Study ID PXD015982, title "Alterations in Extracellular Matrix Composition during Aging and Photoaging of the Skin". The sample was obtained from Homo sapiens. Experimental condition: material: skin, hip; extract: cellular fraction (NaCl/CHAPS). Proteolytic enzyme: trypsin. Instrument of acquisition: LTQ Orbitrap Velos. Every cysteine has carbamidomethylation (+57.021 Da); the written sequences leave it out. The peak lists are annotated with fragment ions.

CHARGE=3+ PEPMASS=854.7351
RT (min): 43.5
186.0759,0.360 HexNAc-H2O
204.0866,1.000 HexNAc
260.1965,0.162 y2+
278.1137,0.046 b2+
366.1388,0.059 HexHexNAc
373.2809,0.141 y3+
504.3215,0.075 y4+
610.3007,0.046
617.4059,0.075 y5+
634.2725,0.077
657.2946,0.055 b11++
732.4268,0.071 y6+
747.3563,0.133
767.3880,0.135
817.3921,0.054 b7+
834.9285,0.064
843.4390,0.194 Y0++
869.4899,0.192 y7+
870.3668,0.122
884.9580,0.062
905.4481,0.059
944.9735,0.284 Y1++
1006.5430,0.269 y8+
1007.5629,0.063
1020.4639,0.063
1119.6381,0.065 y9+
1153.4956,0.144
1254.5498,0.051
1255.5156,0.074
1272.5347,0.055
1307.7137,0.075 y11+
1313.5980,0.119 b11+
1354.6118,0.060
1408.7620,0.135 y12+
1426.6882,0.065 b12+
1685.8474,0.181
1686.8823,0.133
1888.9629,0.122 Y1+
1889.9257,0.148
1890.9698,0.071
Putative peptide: YNTSTLHHDIMLLK, glycosylated (about 876 Da of glycan, composition uncertain) (prob. 0.90)
Precursor neutral mass: 2561.183 Da